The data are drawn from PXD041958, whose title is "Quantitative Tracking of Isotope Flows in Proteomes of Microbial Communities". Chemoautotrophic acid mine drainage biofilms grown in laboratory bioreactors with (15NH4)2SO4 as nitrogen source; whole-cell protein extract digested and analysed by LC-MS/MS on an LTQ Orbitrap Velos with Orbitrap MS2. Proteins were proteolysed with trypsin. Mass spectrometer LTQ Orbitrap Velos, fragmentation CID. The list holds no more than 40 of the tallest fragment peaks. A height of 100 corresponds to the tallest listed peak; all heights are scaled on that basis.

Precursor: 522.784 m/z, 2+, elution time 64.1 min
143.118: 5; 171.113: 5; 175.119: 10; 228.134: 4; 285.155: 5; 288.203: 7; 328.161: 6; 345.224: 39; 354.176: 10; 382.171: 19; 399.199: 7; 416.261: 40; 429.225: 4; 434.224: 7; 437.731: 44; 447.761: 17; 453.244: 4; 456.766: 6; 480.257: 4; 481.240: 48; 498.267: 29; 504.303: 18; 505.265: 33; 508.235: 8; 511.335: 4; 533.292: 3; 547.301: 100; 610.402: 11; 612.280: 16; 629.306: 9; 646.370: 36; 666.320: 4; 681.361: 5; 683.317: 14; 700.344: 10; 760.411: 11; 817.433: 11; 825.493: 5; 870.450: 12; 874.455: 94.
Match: GIGGNVMAGLR
P(correct): 99%
Monoisotopic mass: 1043.5546 Da
Explained intensity: 81%
Backbone bonds with an ion: 9 of 10
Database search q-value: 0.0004
Neutral mass: 1043.553 Da
Order taken from the database: G1-I2
Annotation: y1 = 175.119, y2 = 288.203, y3 = 345.224, y4 = 416.261, y5 = 547.301, y6 = 646.370, y7 = 760.411, y8 = 817.433, y9 = 874.455, y9^2+ = 437.731, b2 = 171.113, b3 = 228.134, b4 = 285.155, b5 = 399.199, b6 = 498.267, b7 = 629.306, b8 = 700.344, b10 = 870.450, b5-NH3 = 382.171, b6-H2O = 480.257, b6-NH3 = 481.240, b7-NH3 = 612.280, b8-NH3 = 683.317, a2 = 143.118, internal GGNV = 328.161